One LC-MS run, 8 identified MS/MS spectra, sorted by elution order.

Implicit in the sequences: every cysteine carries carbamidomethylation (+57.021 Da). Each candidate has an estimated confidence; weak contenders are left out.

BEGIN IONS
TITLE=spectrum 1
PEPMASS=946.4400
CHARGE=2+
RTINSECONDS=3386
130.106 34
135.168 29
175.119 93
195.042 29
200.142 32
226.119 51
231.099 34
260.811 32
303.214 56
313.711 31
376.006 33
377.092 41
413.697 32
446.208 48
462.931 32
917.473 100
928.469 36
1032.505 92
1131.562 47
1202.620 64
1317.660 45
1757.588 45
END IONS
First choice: MDKAEDAVDAAAASNEKR
ID confidence: fairly high
Molecular formula: C75H126N24O31S; Monoisotopic mass: 1890.8742 Da; Matched intensity: 53%; Measured neutral mass: 1890.865 Da
Ions assigned: y1+ (175.12), y2+ (303.21), b4+ (446.21), y9+ (917.47), y10+ (1032.51), y11+ (1131.56), y12+ (1202.62), y13+ (1317.66)

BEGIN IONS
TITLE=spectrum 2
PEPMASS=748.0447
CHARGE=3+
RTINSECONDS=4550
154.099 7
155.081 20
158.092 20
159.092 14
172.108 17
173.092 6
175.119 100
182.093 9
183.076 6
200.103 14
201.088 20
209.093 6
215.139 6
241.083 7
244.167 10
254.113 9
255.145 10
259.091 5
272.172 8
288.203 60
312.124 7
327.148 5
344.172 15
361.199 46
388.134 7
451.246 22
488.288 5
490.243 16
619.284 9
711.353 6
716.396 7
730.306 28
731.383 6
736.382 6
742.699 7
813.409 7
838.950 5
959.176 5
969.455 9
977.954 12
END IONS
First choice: QAAEEAERVELDRQEAEIR
ID confidence: fairly high
Molecular formula: C91H152N30O36; Monoisotopic mass: 2241.0986 Da; Matched intensity: 53%; Measured neutral mass: 2241.112 Da
Ions assigned: y1-NH3+ (158.09), a2+ (172.11), int AE-CO (173.09), y1+ (175.12), b2-H2O+ (182.09), b2-NH3+ (183.08), b2+ (200.10), int AE (201.09), int EE-H2O (241.08), b3-NH3+ (254.11), int EE (259.09), y2+ (288.20), y7++ (451.25), b17++ (977.95)

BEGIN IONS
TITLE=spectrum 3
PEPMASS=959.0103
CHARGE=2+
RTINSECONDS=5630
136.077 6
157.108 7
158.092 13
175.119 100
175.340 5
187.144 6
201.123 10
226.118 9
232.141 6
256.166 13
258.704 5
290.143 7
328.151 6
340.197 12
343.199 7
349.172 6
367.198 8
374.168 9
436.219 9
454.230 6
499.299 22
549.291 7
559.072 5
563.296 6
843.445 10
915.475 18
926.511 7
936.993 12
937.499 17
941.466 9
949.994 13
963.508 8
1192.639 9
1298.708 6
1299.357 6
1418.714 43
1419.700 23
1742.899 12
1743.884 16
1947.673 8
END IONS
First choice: AALSRPETQSTLASLTDR
ID confidence: fairly high
Molecular formula: C79H137N25O30; Monoisotopic mass: 1915.9963 Da; Matched intensity: 53%; Measured neutral mass: 1916.006 Da
Ions assigned: y1-H2O+ (157.11), y1-NH3+ (158.09), y1+ (175.12), int LS (201.12), b3+ (256.17), y2+ (290.14), int PET (328.15), b4+ (343.20), y3-NH3+ (374.17), b5+ (499.30), parent-H2O++ (949.99), y9+ (963.51), y13+ (1418.71), b17+ (1742.90)

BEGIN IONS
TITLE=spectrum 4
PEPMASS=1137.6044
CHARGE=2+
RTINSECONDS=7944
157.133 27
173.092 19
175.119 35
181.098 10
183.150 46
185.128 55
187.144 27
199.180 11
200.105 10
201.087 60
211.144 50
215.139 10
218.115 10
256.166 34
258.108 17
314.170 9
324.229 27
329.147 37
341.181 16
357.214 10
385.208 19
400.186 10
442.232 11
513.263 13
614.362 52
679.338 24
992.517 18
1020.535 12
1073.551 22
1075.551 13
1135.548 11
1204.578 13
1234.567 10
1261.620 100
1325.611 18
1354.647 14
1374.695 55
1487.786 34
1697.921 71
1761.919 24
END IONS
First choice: ALAEQPILLGEM[Oxidation]SYQPTAAVR
ID confidence: fairly high
Molecular formula: C100H164N26O32S; Monoisotopic mass: 2273.1726 Da; Matched intensity: 64%; Measured neutral mass: 2273.194 Da
Ions assigned: a2+ (157.13), y1+ (175.12), b2+ (185.13), b3+ (256.17), int LAE (314.17), int PIL (324.23), int AEQ (329.15), int PTAA (341.18), a4+ (357.21), b4+ (385.21), int LAEQ (442.23), b5+ (513.26), y6+ (614.36), y9+ (992.52), y10-CH4SO+ (1075.55), y12-CH4SO+ (1261.62), y12+ (1325.61), y13-CH4SO+ (1374.70), y14-CH4SO+ (1487.79), y16-CH4SO+ (1697.92), y16+ (1761.92)

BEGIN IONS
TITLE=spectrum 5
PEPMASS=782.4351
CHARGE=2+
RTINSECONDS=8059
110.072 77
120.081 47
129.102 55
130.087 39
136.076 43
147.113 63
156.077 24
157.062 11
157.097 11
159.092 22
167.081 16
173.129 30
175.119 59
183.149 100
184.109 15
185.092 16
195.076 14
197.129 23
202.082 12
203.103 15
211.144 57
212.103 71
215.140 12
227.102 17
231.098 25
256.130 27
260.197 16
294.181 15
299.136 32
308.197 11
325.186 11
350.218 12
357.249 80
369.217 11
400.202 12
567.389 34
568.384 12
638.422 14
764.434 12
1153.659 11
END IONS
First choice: LPNSPSGWSAPLPIK
ID confidence: high
Molecular formula: C73H114N18O20; Monoisotopic mass: 1562.8457 Da; Matched intensity: 47%; Measured neutral mass: 1562.856 Da
Ions assigned: y1-H2O+ (129.10), y1-NH3+ (130.09), y1+ (147.11), Imm-W (159.09), a2+ (183.15), b2+ (211.14), int SAP (256.13), y2+ (260.20), int PNS (299.14), int PLP (308.20), b3+ (325.19), y3+ (357.25), y5+ (567.39), y6+ (638.42)

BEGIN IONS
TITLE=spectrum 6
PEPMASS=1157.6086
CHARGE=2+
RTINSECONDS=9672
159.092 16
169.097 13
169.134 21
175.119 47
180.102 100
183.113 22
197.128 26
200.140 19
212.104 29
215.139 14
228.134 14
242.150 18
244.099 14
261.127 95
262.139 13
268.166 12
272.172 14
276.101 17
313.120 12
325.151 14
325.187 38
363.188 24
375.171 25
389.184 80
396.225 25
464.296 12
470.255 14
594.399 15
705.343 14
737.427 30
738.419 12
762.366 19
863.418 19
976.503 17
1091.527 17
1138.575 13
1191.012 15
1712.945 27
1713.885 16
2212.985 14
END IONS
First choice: LM[Oxidation]QVNPGLQLLDLTGNEVTDK
ID confidence: fairly high
Molecular formula: C99H168N26O35S; Monoisotopic mass: 2313.1886 Da; Matched intensity: 44%; Measured neutral mass: 2313.203 Da
Ions assigned: b2-CH4SO+ (197.13), b2+ (261.13), y2+ (262.14), int PGL (268.17), b3-CH4SO+ (325.19), y3+ (363.19), int M[Oxidation]QV (375.17), b3+ (389.18), int PGLQ (396.23), y6+ (705.34), y7+ (762.37), y8+ (863.42), y9+ (976.50), y10+ (1091.53)

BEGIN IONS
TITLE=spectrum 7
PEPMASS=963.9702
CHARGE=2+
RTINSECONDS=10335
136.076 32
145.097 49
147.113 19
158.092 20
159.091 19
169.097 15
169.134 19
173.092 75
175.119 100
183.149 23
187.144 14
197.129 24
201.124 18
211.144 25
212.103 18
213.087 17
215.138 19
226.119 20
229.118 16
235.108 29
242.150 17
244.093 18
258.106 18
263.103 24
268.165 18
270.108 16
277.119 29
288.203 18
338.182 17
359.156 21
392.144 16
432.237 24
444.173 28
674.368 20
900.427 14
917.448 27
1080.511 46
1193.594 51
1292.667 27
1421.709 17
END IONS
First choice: TAADFEVLYNELEAWR
ID confidence: high
Molecular formula: C88H127N21O28; Monoisotopic mass: 1925.9159 Da; Matched intensity: 69%; Measured neutral mass: 1925.926 Da
Ions assigned: Imm-Y (136.08), a2+ (145.10), y1-NH3+ (158.09), Imm-W (159.09), b2+ (173.09), y1+ (175.12), int EV-CO (201.12), b3-H2O+ (226.12), int EV (229.12), int DF-CO (235.11), int NE (244.09), int DF (263.10), int FE (277.12), b4+ (359.16), int DFE (392.14), y3+ (432.24), y5+ (674.37), y7-NH3+ (900.43), y7+ (917.45), y8+ (1080.51), y9+ (1193.59), y10+ (1292.67), y11+ (1421.71)

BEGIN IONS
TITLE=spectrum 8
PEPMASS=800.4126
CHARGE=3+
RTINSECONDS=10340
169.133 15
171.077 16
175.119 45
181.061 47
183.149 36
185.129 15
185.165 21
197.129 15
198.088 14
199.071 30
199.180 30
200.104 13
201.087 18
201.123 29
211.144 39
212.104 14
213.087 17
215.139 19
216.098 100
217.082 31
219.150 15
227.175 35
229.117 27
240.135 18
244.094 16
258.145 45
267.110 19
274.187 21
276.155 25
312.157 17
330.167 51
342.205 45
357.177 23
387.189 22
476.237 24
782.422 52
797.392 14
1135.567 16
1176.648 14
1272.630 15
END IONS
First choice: SQTDLLIDQLHEAFAQLAEEK
ID confidence: fairly high
Molecular formula: C105H167N27O37; Monoisotopic mass: 2398.2016 Da; Matched intensity: 41%; Measured neutral mass: 2398.216 Da
Ions assigned: b2-H2O+ (198.09), b2-NH3+ (199.07), b2+ (216.10), y2-H2O+ (258.15), y2+ (276.16), int TDL-H2O (312.16), int TDL (330.17), int DLL (342.21), int IDQ (357.18), y3-H2O+ (387.19), y4+ (476.24), b14-H2O++ (797.39), y10+ (1135.57), y11+ (1272.63)

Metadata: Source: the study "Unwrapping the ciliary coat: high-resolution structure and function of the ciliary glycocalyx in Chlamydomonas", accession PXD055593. Species of origin: Chlamydomonas reinhardtii. Sample conditions: strain: M32; genotype: wild type; material: isolated cilia. The protease here was trypsin. How were the spectra acquired? On Q Exactive HF, using HCD.